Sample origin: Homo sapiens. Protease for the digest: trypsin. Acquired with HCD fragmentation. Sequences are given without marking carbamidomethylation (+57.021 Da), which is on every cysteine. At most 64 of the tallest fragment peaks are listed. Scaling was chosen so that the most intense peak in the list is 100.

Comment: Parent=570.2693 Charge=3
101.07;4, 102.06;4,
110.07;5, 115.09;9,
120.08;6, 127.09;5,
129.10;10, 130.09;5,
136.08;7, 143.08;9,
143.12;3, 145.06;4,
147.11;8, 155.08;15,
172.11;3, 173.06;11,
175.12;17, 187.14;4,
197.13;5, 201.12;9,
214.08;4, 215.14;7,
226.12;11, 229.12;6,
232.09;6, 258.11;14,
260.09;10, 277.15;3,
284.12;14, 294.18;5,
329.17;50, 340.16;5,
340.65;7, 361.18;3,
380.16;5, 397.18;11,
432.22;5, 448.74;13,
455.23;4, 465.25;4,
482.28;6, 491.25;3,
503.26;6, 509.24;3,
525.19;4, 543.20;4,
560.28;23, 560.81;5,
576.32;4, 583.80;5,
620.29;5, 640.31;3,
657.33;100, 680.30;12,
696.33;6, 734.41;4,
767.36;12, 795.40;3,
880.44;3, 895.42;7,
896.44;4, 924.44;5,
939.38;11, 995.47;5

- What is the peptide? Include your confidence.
  - DGSPGEPGANGLPGAAGER (prob. 0.99)

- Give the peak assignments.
  y1 at 175.12 | y3 at 361.18 | y4 at 432.22 | y5 at 503.26 | y6 at 560.28 | y7 at 657.33 | y7++ at 329.17 | y13++ at 583.80 | b2 at 173.06 | b3 at 260.09 | b11 at 939.38 | y7-NH3 at 640.31 | b6-H2O at 525.19 | a2 at 145.06 | a3 at 232.09 | internal AA-CO at 115.09 | internal PG-CO at 127.09 | internal AA at 143.08 | internal PG at 155.08 | internal PGA at 226.12 | internal AGE at 258.11 | internal PGE at 284.12 | internal PGANG at 397.18 | internal PGEPGA at 509.24 | imm E at 102.06

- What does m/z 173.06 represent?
  m/z 173.06 corresponds to b2, i.e. the first 2 residues (DG), charge 1+.

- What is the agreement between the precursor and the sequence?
  From the calculated m/z, 570.2677, an error of +2.8 ppm follows.

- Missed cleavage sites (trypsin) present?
  No missed cleavages.

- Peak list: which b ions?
  b2, b3 and b11.